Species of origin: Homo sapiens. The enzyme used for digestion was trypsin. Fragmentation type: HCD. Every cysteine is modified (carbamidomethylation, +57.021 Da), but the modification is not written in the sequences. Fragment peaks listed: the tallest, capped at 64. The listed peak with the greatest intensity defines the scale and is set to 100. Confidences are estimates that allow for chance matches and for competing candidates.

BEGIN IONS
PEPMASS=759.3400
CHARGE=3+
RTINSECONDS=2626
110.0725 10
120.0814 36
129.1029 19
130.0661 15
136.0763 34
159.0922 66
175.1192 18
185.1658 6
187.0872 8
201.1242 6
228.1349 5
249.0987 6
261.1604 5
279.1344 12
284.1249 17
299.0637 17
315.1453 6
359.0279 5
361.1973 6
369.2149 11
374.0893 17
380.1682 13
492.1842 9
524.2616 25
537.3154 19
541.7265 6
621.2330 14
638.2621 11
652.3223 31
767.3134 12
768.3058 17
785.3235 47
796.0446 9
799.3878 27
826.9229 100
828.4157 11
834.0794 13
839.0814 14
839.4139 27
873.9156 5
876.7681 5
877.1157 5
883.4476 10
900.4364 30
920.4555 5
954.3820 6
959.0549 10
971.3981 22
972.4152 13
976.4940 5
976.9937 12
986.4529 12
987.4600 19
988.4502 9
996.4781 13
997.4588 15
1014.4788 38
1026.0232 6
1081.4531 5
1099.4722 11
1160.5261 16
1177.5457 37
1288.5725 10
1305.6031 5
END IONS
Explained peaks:
m/z 175.1192: y1
m/z 361.1973: y2
m/z 524.2616: y3
m/z 652.3223: y4
m/z 799.3878: y5
m/z 900.4364: y6
m/z 1014.4788: y7
m/z 1177.5457: y8
m/z 1305.6031: y9
m/z 380.1682: b3
m/z 785.3235: b6
m/z 971.3981: b7
m/z 1099.4722: b8
m/z 996.4781: y7-H2O
m/z 997.4588: y7-NH3
m/z 1160.5261: y8-NH3
m/z 1288.5725: y9-NH3
m/z 249.0987: b2-NH3
m/z 492.1842: b4-NH3
m/z 621.2330: b5-NH3
m/z 767.3134: b6-H2O
m/z 954.3820: b7-NH3
m/z 1081.4531: b8-H2O
m/z 541.7265: b8-NH3(2+)
m/z 315.1453: int(WQ)
m/z 110.0725: imm H
m/z 120.0814: imm F
m/z 136.0763: imm Y
m/z 159.0922: imm W
Peptide call: QHNEEFWQYNTFQYWR (confident)
Elemental formula: C107H134N28O29; Calculated monoisotopic mass: 2274.9872 Da; Error: +4.8 ppm; Protein match: Uncharacterized protein C9orf40 (C9orf40, Q8IXQ3); Organism: Homo sapiens; Precursor neutral mass: 2274.998 Da; Order not shown by the fragments: Q1-N3, E4-F6